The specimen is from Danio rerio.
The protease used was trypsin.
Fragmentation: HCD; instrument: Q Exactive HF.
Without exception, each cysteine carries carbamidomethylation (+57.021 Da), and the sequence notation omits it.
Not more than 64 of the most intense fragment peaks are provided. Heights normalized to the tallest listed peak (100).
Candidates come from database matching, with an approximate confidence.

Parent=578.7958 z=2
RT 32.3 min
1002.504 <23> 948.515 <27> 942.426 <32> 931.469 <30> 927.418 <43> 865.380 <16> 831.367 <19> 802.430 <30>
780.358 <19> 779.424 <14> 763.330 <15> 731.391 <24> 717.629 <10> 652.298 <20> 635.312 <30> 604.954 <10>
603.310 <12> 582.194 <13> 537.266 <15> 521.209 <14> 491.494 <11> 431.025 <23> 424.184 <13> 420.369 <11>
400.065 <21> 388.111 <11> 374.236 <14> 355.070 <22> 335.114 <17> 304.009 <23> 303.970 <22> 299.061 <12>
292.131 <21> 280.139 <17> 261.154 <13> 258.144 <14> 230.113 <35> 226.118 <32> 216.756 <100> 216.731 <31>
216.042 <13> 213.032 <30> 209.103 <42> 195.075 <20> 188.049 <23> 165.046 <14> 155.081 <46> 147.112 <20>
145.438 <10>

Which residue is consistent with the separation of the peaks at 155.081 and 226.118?
A gap of 71.037 fits alanine (A), residue mass 71.037.

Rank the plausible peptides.
1. GPAEADELVQK - firm

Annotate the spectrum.
147.112 y1
155.081 b2
226.118 b3
258.144 y2-NH3
374.236 y3
731.391 y6
802.430 y7
931.469 y8
1002.504 y9

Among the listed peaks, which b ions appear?
b2 and b3.